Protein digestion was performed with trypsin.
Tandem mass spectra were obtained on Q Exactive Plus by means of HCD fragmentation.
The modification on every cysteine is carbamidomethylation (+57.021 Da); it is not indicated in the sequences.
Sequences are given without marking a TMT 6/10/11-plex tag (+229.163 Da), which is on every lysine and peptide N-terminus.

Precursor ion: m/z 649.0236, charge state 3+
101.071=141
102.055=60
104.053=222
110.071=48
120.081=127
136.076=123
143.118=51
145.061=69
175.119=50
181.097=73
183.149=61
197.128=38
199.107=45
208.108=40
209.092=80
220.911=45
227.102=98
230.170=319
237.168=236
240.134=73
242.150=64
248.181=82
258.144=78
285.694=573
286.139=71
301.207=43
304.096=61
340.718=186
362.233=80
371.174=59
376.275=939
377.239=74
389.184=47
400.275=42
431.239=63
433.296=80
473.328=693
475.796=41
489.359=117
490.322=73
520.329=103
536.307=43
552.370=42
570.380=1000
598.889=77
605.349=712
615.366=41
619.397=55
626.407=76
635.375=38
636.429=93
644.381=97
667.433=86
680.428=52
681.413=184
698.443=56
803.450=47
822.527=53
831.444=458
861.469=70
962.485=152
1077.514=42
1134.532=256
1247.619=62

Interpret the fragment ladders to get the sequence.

Precursor (3+) at m/z 649.0236: neutral mass 1944.049 Da.

y ladder, read from the C-terminal end, beginning with water plus a proton (19.018):
y1 376.275: +357.257 = K(+229.16)
y2 473.328: +97.053 = P
y3 570.380: +97.052 = P
y4 698.443: +128.063 = Q
From the final y ion to the full peptide (MH+): 1246.61 = a gap, left open

b ladder, starting at 1.007 for a proton, read from the N-terminus:
b1 377.239: +376.232 = F with the terminal +229.16
b2 490.322: +113.083 = L/I
b3 605.349: +115.027 = D
b5 831.444: +226.095 = a gap, perhaps E + P
b6 962.485: +131.041 = M
b7 1077.514: +115.029 = perhaps D
b8 1134.532: +57.018 = G
b9 1247.619: +113.087 = L/I

Putting the steps together: FLD[226.095]M[115.029]GLQPPK. This is not a full sequence. I and L are not distinguished.

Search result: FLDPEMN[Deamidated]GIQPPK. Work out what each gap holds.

PE weighs 226.095, for the gap of 226.095.
N[Deamidated] weighs 115.027, for the gap of 115.029.
Its calculated mass is 1944.043 Da, and the precursor gives 1944.049.

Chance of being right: 0.99
Peak identities: 101.07 (Q immonium); 102.06 (E immonium); 104.05 (M immonium); 120.08 (F immonium); 199.11 (int PE-CO); 209.09 (int PE-H2O); 227.10 (int PE); 230.17 (intact tag); 237.17 (y2++); 242.15 (int IQ); 285.69 (y3++); 286.14 (int N[Deamidated]GI); 304.10 (int MN[Deamidated]G); 376.28 (y1); 377.24 (b1); 473.33 (y2); 490.32 (b2); 552.37 (y3-H2O); 570.38 (y3); 605.35 (b3); 680.43 (y4-H2O); 681.41 (y4-NH3); 698.44 (y4); 803.45 (a5); 831.44 (b5); 962.49 (b6); 1077.51 (b7); 1134.53 (b8); 1247.62 (b9)